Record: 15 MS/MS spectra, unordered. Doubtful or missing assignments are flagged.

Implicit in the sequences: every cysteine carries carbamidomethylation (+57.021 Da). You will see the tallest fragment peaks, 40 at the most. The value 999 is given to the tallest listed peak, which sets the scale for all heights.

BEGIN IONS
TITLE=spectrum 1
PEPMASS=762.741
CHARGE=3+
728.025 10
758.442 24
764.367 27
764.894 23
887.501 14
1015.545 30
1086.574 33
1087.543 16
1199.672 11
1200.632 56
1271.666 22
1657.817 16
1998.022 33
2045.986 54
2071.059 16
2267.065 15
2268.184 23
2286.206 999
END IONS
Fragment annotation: 758.442 = y7; 764.894 = b12++; 1015.545 = y9; 1086.574 = y10; 1087.543 = b8; 1199.672 = y11; 1200.632 = b9; 1271.666 = b10; 1657.817 = b13; 1998.022 = b16; 2286.206 = precursor
Possible sequences:
1) MKDEQK[hydroxyisobutyryl]QLLAEQENIIAAK (prob. 0.20)
2) MK[hydroxyisobutyryl]DEQKQLLAEQENIIAAK (prob. 0.15)

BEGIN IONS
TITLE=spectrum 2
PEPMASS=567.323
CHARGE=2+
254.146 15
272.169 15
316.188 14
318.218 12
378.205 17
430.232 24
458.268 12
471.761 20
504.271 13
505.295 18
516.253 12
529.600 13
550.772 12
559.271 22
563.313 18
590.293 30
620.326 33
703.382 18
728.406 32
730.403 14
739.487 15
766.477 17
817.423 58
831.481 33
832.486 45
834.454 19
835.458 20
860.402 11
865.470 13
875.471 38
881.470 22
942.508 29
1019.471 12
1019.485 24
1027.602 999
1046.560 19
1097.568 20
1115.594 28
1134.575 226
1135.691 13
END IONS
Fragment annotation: 817.423 = y7-NH3; 834.454 = y7; 835.458 = y7 isotope
Possible sequences:
1) VSIKESSVAK[hydroxyisobutyryl] (prob. 0.20)
2) VSIK[hydroxyisobutyryl]ESSVAK (prob. 0.20)

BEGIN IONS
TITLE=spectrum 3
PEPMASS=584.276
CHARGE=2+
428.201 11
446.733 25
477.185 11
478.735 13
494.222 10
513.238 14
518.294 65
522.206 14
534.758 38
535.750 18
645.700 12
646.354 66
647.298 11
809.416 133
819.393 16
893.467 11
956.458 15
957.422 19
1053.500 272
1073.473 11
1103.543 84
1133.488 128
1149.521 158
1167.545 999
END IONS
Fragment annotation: 446.733 = y6-CH4SO++; 478.735 = y6++; 518.294 = y3; 522.206 = b4; 646.354 = y4; 809.416 = y5; 956.458 = y6; 1053.500 = y7; 1167.545 = precursor
Possible sequences:
1) NPM[Oxidation]YQK[hydroxyisobutyryl]ER (prob. 0.85)
Molecular formula: C49H78N14O17S; Bond coverage: 5 of 7; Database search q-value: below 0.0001

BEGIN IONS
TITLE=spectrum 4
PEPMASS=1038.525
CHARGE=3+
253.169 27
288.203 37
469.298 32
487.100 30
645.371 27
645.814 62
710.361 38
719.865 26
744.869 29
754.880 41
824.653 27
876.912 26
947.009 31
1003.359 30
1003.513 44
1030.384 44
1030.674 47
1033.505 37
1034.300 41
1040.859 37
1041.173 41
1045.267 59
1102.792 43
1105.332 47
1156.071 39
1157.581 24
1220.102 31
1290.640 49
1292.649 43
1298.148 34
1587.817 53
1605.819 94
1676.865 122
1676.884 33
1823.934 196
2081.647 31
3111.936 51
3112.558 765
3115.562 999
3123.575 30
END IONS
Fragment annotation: no ion series assigned
Possible sequences: no confident match

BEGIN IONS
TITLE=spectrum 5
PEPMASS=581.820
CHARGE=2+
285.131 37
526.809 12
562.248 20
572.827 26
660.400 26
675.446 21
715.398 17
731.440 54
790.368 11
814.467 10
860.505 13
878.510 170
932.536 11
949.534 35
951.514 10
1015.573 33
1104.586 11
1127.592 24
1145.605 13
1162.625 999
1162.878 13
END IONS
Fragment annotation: 285.131 = b2; 572.827 = precursor-H2O++; 660.400 = y5; 731.440 = y6; 860.505 = y7-H2O; 878.510 = y7; 1015.573 = y8
Possible sequences:
1) FHFASALK[hydroxyisobutyryl]R (prob. 0.85)
Molecular formula: C55H83N15O13; Bond coverage: 4 of 8; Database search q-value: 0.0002

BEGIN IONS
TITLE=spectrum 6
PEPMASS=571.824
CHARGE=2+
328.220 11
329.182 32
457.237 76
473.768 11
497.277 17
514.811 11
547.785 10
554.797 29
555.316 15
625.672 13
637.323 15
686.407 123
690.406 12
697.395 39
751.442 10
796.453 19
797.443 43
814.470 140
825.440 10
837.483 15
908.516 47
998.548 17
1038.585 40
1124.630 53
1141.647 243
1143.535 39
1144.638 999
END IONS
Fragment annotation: 329.182 = b2; 457.237 = b3; 514.811 = y8++; 555.316 = y5-H2O; 686.407 = y6; 796.453 = y7-H2O; 797.443 = y7-NH3; 814.470 = y7
Possible sequences:
1) NK[hydroxyisobutyryl]QIPTEVK (prob. 0.40)

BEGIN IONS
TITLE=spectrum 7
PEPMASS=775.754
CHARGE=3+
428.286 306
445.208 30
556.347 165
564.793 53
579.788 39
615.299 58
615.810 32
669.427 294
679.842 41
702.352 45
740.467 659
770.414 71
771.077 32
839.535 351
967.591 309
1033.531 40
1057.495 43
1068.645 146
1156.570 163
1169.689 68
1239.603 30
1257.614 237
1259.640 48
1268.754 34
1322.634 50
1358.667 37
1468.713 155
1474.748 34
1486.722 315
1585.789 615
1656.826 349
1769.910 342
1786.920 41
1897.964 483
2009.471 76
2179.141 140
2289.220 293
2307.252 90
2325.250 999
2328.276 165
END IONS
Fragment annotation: 428.286 = y4; 556.347 = y5; 669.427 = y6; 679.842 = b12++; 740.467 = y7; 839.535 = y8; 967.591 = y9; 1033.531 = b19++; 1057.495 = b9; 1068.645 = y10; 1156.570 = b10; 1169.689 = y11; 1239.603 = b11-H2O; 1257.614 = b11; 1268.754 = y12; 1358.667 = b12; 1468.713 = b13-H2O; 1486.722 = b13; 1585.789 = b14; 1656.826 = b15; 1769.910 = b16; 1897.964 = b17; 2179.141 = b20; 2325.250 = precursor
Possible sequences:
1) YHEALAK[Lactyl]GDVTTQVALQPALK (prob. 0.85)
Molecular formula: C104H169N27O33; Bond coverage: 11 of 20; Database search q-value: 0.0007

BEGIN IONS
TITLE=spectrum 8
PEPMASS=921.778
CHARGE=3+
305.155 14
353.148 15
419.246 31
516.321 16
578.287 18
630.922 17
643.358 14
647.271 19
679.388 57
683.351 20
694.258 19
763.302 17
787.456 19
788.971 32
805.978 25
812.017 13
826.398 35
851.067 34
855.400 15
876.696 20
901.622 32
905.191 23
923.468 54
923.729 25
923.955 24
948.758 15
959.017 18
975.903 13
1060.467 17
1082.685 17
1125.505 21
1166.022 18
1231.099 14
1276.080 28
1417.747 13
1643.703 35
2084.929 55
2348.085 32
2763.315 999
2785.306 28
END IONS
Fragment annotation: 516.321 = y4; 643.358 = b5; 679.388 = y5; 826.398 = b14++; 923.468 = y7-NH3; 1276.080 = y21++; 2084.929 = b18; 2763.315 = precursor
Possible sequences:
1) IVK[hydroxyisobutyryl]TDEHVIDQGDDGDNFYVIER (prob. 0.35)

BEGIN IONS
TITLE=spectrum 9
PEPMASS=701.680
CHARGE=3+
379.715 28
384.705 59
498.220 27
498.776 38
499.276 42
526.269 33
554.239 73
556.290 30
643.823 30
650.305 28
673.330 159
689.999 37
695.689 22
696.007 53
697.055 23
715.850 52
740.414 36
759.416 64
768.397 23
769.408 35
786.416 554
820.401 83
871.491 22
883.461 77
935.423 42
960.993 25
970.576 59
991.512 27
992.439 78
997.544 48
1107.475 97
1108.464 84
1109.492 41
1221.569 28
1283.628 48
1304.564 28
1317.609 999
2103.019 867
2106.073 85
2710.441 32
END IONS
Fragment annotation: 384.705 = b6-H2O++; 498.220 = internal PIDGD; 498.776 = b8++; 499.276 = b8++ isotope; 526.269 = y4; 554.239 = y9++; 556.290 = b9++; 650.305 = y11-H2O++; 673.330 = b5; 696.007 = precursor-NH3+++; 715.850 = b12++; 768.397 = b6-H2O; 786.416 = b6; 820.401 = y6; 883.461 = b7; 935.423 = y7; 992.439 = y8; 1107.475 = y9; 1283.628 = b11; 1317.609 = y11; 2103.019 = precursor
Possible sequences:
1) YHGK[hydroxyisobutyryl]TIPIDGDFFSYTR (prob. 0.85)
Molecular formula: C98H139N23O29; Bond coverage: 9 of 16; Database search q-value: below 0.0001

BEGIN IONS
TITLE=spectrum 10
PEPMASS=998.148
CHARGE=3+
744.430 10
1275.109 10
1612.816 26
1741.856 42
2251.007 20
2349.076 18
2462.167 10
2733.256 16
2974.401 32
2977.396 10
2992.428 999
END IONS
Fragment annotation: 1275.109 = y23++; 1612.816 = b15; 1741.856 = b16; 2349.076 = y21; 2462.167 = y22; 2733.256 = b25; 2992.428 = precursor
Possible sequences:
1) AASK[hydroxyisobutyryl]SIVNNGHSFNVEFDDSQDNAVLK (prob. 0.35)

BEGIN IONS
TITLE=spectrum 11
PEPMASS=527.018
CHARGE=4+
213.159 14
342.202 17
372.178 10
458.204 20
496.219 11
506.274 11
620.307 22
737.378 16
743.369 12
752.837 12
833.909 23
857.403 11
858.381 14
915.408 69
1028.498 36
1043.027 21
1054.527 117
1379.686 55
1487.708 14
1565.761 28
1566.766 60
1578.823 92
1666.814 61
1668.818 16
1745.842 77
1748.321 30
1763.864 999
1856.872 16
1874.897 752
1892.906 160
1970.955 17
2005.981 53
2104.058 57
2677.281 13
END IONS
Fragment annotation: 213.159 = b2; 342.202 = b3; 458.204 = y8++; 743.369 = y6; 833.909 = y13++; 858.381 = y7; 915.408 = y8; 1028.498 = y9; 1379.686 = y11; 1565.761 = y12; 1666.814 = y13; 1745.842 = y14-H2O; 1763.864 = y14; 1874.897 = y15-H2O; 1892.906 = y15; 2005.981 = y16
Possible sequences:
1) VLEPTWK[hydroxyisobutyryl]HIGDGCHLTR (prob. 0.90)
Molecular formula: C93H145N27O27S; Bond coverage: 10 of 16; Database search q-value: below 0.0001

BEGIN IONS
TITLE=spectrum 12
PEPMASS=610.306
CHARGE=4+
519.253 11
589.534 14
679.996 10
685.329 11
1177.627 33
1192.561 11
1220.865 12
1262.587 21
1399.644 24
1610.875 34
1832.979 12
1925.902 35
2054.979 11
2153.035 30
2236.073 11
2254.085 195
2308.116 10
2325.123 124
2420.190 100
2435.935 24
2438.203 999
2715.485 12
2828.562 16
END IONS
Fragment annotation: 519.253 = y4; 685.329 = y16+++; 1262.587 = y10; 1399.644 = y11; 1925.902 = y15; 2153.035 = y17; 2236.073 = y18-H2O; 2254.085 = y18; 2308.116 = y19-NH3; 2325.123 = y19; 2438.203 = precursor
Possible sequences:
1) IATVQHEFLHALGFW[Dioxidation]HEQSR (prob. 0.35)

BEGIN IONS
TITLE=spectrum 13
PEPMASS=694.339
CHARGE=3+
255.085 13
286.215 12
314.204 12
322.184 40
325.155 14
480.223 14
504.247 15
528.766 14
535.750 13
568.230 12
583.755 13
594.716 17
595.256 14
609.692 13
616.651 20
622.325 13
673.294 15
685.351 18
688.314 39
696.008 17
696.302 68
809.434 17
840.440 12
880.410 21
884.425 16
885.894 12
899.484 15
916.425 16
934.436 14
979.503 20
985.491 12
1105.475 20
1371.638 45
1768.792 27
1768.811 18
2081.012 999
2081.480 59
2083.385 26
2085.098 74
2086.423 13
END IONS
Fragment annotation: 286.215 = a2; 314.204 = b2; 322.184 = y2; 688.314 = y6; 880.410 = b15++; 916.425 = y8; 979.503 = b8; 1371.638 = y12
Possible sequences:
1) K[hydroxyisobutyryl]VVCHPTAWDLGHGDFR (prob. 0.40)

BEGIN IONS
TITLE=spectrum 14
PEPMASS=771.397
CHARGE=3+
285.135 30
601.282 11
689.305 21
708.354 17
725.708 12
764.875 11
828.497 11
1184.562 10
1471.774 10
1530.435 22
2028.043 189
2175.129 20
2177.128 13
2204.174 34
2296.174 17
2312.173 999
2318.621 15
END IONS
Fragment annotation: 285.135 = b2; 601.282 = y11++; 689.305 = y6; 708.354 = y12++; 725.708 = y19+++; 2028.043 = y18; 2175.129 = y19; 2312.173 = precursor
Possible sequences:
1) HFPLTSTLK[hydroxyisobutyryl]GDLNIHSASCK (prob. 0.40)

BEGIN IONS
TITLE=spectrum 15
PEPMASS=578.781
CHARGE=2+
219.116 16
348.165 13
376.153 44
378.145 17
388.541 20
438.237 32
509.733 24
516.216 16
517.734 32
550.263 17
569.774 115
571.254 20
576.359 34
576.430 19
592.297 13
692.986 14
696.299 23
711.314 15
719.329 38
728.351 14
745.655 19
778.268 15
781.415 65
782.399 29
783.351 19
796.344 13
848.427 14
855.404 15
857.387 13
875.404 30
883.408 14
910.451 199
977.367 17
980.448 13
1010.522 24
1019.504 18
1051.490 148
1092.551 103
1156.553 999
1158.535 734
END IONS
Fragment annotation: 219.116 = a2; 348.165 = a3; 376.153 = b3; 438.237 = y3; 569.774 = precursor-H2O++; 719.329 = b5; 781.415 = y5; 910.451 = y6; 1156.553 = precursor
Possible sequences:
1) M[Oxidation]VEEK[hydroxyisobutyryl]YQK (prob. 0.35)

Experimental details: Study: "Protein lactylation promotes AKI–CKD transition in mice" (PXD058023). The sample comes from Mus musculus. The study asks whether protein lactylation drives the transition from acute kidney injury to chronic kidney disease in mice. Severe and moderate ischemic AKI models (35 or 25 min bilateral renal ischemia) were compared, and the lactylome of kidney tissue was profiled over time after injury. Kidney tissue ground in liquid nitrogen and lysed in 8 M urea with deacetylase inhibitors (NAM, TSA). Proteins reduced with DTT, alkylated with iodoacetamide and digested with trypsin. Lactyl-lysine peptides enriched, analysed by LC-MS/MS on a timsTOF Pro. The peptides result from digestion with trypsin. Acquired on timsTOF Pro. Multiply charged fragments may be listed at their singly charged m/z, since the data were charge-deconvoluted.